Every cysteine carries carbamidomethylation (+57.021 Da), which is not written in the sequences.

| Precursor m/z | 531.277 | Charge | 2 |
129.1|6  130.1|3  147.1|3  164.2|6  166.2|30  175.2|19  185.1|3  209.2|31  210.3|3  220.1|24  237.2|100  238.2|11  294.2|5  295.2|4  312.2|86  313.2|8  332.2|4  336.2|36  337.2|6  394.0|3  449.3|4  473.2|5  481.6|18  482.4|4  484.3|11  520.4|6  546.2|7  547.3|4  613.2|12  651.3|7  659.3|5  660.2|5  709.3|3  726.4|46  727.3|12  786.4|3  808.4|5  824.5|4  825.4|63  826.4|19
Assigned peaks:
175.2,y1
312.2,y2
484.3,y4
613.2,y5
726.4,y6
825.4,y7
481.6,y8++
237.2,b2
336.2,b3
449.3,b4
294.2,y2-H2O
709.3,y6-NH3
808.4,y7-NH3
220.1,b2-NH3
209.2,a2
727.3,y6 isotope
826.4,y7 isotope
Peptide: VHVIEGDHR (99%)
Modifications: none
Calculated mass: 1060.5414 Da
Explained intensity: 78%
Backbone bonds with an ion: 7 of 8
Precursor neutral mass: 1060.539 Da
Stretches of unproven order: G6-D7

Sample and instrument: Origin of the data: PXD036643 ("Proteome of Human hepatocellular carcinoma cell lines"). The sample under study is from Homo sapiens. Sample conditions: run type: fraction series; strain: HCCLM3; material: cultured cells; health: hepatocellular carcinoma; medium: DMEM with 10% fetal bovine serum; extract: whole-cell lysate tryptic peptides, high-pH reversed-phase fractionated; fraction: 1. Digestion of the proteins employed trypsin. Fragment spectra were generated by HCD and measured on Q Exactive HF. Fragment m/z values are accurate only to about 0.5.